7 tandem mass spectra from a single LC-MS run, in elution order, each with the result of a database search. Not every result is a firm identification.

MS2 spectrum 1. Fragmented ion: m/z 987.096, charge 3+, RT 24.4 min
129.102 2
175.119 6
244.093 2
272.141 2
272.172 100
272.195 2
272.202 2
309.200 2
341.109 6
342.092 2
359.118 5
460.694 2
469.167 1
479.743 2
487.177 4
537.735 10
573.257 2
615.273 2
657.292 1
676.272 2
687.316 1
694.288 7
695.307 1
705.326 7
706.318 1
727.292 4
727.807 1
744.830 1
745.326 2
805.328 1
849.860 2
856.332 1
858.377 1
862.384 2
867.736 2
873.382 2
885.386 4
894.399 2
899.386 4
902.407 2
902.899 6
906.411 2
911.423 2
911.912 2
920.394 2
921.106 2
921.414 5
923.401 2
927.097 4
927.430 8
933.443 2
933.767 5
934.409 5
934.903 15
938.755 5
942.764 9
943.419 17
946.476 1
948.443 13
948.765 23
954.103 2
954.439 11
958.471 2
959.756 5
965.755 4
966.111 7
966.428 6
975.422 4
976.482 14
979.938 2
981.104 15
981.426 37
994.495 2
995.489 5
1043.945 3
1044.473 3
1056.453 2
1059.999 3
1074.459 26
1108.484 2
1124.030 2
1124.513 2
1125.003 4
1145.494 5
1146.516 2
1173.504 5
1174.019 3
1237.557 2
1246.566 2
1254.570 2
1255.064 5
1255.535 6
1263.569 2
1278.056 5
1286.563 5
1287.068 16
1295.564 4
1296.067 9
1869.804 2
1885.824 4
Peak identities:
y2	272.172
precursor-NH3+++	981.426
y10	1074.459
b17++	943.419
b17-NH3++	934.903
precursor-H2O+++	981.104
y10-H3PO4	976.482
precursor-H3PO4+++	954.439
y10++	537.735
b25-H3PO4++ M+1	1296.067
y6	694.288
b3-H2O	341.109
y1	175.119
b3	359.118
b17-H2O++	934.409
y11	1145.494
b21-NH3++	1125.003
b25-H3PO4++	1295.564
b16-NH3++	899.386
precursor-CH4SO+++	965.755
b6-NH3	727.292
b17	1885.824
b4	487.177
y20++	1043.945
b15-NH3++	849.860
b3-NH3	342.092
y6-H2O	676.272
y11++	573.257
b2	244.093
y8++	460.694
y18++	979.938
y14++ M+1	745.326
y8	920.394
y22-H3PO4++	1124.030
y10-H2O	1056.453
y21++	1108.484
y16++	873.382
b5	615.273
b7-NH3	856.332
b13-NH3++	727.807
y14++	744.830
b4-H2O	469.167
y7-H2O	805.328
Rank 1: QDDQKEEGARGPC(cam)PM(ox)VAPGPEGPST(ph)PR
Estimated probability: 0.90
Alternative assignments: QDDQKEEGARGPC(cam)PM(ox)VAPGPEGPS(ph)TPR, probability 0.05
Too few site-determining ions to place the modification firmly.
Neutral mass: 2958.266 Da

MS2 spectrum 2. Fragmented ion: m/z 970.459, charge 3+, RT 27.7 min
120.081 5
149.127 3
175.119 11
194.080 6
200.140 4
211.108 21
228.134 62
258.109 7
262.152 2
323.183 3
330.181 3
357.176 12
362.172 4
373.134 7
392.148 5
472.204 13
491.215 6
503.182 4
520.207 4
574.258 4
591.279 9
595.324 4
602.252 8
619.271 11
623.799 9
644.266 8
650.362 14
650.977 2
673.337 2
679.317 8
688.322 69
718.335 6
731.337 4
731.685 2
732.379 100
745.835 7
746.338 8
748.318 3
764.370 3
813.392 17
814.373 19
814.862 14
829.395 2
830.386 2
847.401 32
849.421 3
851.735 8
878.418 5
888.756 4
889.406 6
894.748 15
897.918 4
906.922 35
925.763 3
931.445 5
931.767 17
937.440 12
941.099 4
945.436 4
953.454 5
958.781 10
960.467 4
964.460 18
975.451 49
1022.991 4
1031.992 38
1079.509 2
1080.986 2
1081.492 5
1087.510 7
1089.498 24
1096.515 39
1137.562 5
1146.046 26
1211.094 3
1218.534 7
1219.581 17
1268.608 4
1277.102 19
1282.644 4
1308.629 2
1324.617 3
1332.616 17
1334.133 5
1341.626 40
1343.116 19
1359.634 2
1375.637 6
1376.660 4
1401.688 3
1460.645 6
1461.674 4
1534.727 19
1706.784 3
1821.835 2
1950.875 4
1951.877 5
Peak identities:
y6	732.379
y11++	688.322
b2	228.134
y16++	975.451
y22++	1341.626
y18++	1096.515
b17++	1031.992
y15++	906.922
y7	847.401
y19++	1146.046
b18++	1089.498
b2-NH3	211.108
y21++	1277.102
b13	1534.727
y13++	814.373
precursor-H2O+++	964.460
y20++	1219.581
y22-H2O++	1332.616
y22+++	894.748
b4	472.204
y23+++	937.440
b3	357.176
b5	619.271
y1	175.119
y10++	623.799
a5	591.279
y21+++	851.735
y12++ M+1	746.338
y11-H2O++	679.317
b5-NH3	602.252
y18-H2O++	1087.510
int QED	373.134
int QE	258.109
y12++	745.835
int EDFV	491.215
b6	718.335
y11	1375.637
int EDF	392.148
imm(F)	120.081
y14++	878.418
int QEDF	520.207
b8	960.467
y5	595.324
y15-H2O++	897.918
b11	1282.644
a2	200.140
int DFV	362.172
b22++	1324.617
int HGK	323.183
b12-H2O	1401.688
b9-H2O	1079.509
y7-H2O	829.395
y7-NH3	830.386
b18-NH3++	1080.986
y2	262.152
Rank 1: VQEDFVEIHGKHN(deam)ERQDDHGYISR
Estimated probability: 0.99
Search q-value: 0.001; Neutral mass: 2908.355 Da

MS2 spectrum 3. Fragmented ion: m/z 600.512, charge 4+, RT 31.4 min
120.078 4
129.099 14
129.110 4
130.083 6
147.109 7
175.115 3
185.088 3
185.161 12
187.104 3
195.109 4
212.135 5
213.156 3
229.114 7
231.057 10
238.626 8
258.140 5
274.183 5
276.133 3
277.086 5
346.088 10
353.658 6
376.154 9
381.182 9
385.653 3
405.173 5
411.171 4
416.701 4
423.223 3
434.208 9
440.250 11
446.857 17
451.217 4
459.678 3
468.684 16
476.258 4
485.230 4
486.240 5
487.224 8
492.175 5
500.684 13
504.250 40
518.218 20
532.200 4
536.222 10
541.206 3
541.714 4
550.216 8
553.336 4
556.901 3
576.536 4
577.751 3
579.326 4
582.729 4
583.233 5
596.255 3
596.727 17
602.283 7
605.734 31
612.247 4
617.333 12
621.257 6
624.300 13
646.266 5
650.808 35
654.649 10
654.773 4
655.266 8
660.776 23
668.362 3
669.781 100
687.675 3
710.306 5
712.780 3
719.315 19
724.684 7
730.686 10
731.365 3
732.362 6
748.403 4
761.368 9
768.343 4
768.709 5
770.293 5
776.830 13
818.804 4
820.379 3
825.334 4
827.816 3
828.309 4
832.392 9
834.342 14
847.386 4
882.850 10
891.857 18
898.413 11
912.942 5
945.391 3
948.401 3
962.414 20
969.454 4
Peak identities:
b4	504.250
y11++	650.808
y13+++	518.218
y15++	891.857
y14++	834.342
b8++	500.684
y5	624.300
y13++	776.830
b5	617.333
b4-CH4SO	440.250
y15-H2O++	882.850
int M(ox)EV	376.154
y6++	381.182
y7	832.392
y11+++	434.208
b4-NH3	487.224
b9++	550.216
y10++	602.283
b6	732.362
b4-H2O	486.240
b8-NH3++	492.175
y8++	485.230
b5-CH4SO	553.336
a4	476.258
y8	969.454
y14-H2O++	825.334
y7++	416.701
b7	847.386
precursor-NH3++++	596.255
y16++	948.401
b6-CH4SO	668.362
Rank 1: KM(ox)EVIDDDVPSFHAHGYQEK, carrying a calcium ion in place of two protons (+37.947 Da) at an undetermined site
Estimated probability: 0.90
Neutral mass: 2398.019 Da

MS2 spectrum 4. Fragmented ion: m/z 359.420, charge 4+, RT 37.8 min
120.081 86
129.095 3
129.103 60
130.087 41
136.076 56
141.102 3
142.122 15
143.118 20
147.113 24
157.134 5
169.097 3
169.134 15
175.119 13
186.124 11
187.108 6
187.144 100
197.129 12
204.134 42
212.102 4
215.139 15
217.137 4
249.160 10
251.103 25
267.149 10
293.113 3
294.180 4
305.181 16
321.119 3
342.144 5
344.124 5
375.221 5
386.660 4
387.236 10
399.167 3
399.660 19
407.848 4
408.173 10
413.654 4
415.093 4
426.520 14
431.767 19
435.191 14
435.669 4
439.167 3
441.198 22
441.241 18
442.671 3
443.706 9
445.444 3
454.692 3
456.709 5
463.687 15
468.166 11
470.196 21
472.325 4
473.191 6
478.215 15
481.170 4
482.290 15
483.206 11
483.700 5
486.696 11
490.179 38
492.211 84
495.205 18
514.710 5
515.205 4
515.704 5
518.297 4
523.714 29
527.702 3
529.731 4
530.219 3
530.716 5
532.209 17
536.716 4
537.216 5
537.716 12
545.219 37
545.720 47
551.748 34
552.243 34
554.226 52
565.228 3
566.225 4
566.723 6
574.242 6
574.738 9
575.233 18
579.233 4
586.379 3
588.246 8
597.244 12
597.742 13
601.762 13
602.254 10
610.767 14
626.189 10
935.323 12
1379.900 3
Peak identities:
a2	187.144
imm(F)	120.081
y1-H2O	129.103
imm(Y)	136.076
y9++	554.226
y9-H2O++ M+1	545.720
y2	204.134
y1-NH3	130.087
y9-H2O++	545.219
y1	147.113
y3	305.181
b2	215.139
y8-H2O++	463.687
y10++	610.767
y10-H2O++	601.762
b2-H2O	197.129
y2-H2O	186.124
y10-NH3++	602.254
y2-NH3	187.108
Rank 1: ITLYENPNFTGK with a calcium ion in place of two protons (+37.947 Da) (unlocalised)
Estimated probability: 0.40
Neutral mass: 1433.651 Da

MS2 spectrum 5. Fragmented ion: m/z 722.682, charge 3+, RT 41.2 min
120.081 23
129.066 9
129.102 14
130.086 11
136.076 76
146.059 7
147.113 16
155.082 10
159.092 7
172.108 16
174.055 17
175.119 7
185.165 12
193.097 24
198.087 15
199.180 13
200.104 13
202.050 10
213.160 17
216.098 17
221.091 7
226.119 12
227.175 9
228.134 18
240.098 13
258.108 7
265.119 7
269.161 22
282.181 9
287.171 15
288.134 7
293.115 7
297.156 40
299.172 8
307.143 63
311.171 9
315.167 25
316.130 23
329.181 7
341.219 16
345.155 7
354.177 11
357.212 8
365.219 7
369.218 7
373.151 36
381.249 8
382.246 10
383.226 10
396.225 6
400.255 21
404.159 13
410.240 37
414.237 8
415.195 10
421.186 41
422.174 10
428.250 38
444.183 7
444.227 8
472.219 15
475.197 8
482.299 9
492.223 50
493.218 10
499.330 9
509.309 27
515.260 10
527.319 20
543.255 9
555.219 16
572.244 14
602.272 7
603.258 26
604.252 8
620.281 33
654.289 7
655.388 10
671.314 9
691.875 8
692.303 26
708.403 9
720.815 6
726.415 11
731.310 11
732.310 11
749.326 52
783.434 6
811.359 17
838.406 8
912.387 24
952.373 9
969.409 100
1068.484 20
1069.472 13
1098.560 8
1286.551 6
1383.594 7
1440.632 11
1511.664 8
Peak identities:
y8	969.409
imm(Y)	136.076
y2	307.143
y6	749.326
y4	492.223
y3	421.186
b4-H2O	297.156
b5	428.250
b5-H2O	410.240
int GPW(diox)	373.151
y5	620.281
b6-H2O	509.309
y5-NH3	603.258
y11++	692.303
b4	315.167
int GY-CO	193.097
y7	912.387
int PW(diox)	316.130
a5	400.255
y9	1068.484
b6	527.319
int VQ	228.134
b3	216.098
y14-H2O++	811.359
int VL	213.160
y1	147.113
int QA-CO	172.108
int LVQ	341.219
b3-H2O	198.087
a4	287.171
int GPW(diox)V	472.219
y1-H2O	129.102
int QA	200.104
y3-NH3	404.159
int EQ-H2O	240.098
int AGP	226.119
int VL-CO	185.165
y12	1440.632
b8	726.415
int QAGP	354.177
y6-H2O	731.310
y1-NH3	130.086
int PW(diox)V	415.195
int GP	155.082
b2	129.066
b8-H2O	708.403
int GSVL	357.212
int VQA	299.172
y4-NH3	475.197
y13	1511.664
b11	1098.560
int YE	293.115
int GY	221.091
int YE-CO	265.119
imm(W)	159.092
y11	1383.594
int EQ	258.108
int PW(diox)-CO	288.134
y12++	720.815
b9	783.434
y10	1286.551
Rank 1: AGSVLVQAGPW(diox)VGYEQANC(cam)K
Estimated probability: 0.90
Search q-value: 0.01; Neutral mass: 2165.024 Da

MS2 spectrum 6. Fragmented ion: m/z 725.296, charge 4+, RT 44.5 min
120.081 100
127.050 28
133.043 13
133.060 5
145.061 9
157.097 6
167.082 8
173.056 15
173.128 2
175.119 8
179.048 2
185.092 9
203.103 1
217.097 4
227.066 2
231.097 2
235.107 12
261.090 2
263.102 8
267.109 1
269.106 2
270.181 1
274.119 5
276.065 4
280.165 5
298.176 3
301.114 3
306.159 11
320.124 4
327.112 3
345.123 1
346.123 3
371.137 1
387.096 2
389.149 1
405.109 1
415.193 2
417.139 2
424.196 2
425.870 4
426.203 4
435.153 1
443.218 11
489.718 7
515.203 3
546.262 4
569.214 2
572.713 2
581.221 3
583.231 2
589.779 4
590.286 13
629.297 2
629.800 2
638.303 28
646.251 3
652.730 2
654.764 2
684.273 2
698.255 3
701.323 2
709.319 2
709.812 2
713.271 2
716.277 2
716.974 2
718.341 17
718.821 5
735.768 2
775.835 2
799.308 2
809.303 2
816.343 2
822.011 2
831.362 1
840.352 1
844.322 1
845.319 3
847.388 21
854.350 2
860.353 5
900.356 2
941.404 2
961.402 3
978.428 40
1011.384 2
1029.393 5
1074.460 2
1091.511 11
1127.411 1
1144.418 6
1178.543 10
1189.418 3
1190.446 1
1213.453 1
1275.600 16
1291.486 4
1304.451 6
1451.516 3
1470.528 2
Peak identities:
imm(F)	120.081
y7	978.428
y10++	638.303
y6	847.388
y5	718.341
y10	1275.600
b2	173.056
y4	590.286
imm(C(cam))	133.043
int DF-CO	235.107
y3	443.218
y8	1091.511
y2	306.159
y9	1178.543
a2	145.061
int PS	185.092
int DF	263.102
y1	175.119
int PS-H2O	167.082
y7++	489.718
int PS-CO	157.097
int PSI-H2O	280.165
y21+++	860.353
y8++	546.262
b3	320.124
y10+++ M+1	426.203
int DC(cam)	276.065
y10+++	425.870
y9++	589.779
int PSI	298.176
int C(cam)PS-H2O	327.112
int N(deam)GQ	301.114
int TED	346.123
y7-NH3	961.402
int ET	231.097
int MH	269.106
y20+++	822.011
y12++	775.835
int ME	261.090
y6-H2O++	415.193
y10-H2O++ M+1	629.800
int EDC(cam)-H2O	387.096
y17++	1074.460
y5-NH3	701.323
y6++	424.196
y10-H2O++	629.297
y15++	941.404
b4-H2O	417.139
y11-H2O++	709.319
int TT	203.103
b4	435.153
int MEQ	389.149
int HE	267.109
int EDC(cam)	405.109
int C(cam)PS	345.123
int MEQ-H2O	371.137
y13++	840.352
Rank 1: GDFN(deam)GQMHETTEDC(cam)PSIMEQFHMR
Estimated probability: 0.95
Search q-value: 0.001; Neutral mass: 2897.155 Da

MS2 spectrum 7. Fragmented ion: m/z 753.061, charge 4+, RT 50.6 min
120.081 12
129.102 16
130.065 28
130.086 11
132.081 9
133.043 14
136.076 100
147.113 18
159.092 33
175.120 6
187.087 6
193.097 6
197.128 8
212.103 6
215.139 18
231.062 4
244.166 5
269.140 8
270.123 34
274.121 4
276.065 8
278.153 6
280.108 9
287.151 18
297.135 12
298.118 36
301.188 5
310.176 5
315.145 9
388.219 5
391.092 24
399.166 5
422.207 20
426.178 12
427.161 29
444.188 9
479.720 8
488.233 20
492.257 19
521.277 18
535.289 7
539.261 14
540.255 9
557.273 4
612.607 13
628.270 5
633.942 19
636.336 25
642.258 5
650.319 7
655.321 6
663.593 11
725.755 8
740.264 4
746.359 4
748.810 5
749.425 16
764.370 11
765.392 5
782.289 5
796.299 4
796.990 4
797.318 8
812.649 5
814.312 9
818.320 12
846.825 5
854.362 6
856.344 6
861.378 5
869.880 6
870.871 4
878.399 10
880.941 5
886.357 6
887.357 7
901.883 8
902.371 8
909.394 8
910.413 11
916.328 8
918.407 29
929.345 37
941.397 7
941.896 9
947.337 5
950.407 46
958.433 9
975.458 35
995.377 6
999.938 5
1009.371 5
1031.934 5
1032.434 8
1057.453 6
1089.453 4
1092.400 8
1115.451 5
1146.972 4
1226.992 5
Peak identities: none
Rank 1: no confident match
Neutral mass: 3008.215 Da

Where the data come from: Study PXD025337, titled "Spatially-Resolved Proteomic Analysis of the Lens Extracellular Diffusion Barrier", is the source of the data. Source organism: Bos taurus. The study characterises proteins that may form the extracellular diffusion barrier in the bovine lens. Three regions of the lens cortex, defined by dye penetration, were isolated by laser capture microdissection. Soluble and insoluble protein fractions from each region were compared by quantitative proteomics. Laser capture microdissection of three cortical regions; soluble and insoluble fractions prepared; reduction, alkylation, Lys-C/trypsin digestion; LC-MS/MS on Q Exactive Plus. Sample conditions: material: lens cortex (laser capture microdissected). Digestion enzyme: trypsin. Spectra were acquired by HCD fragmentation; the instrument was Q Exactive Plus.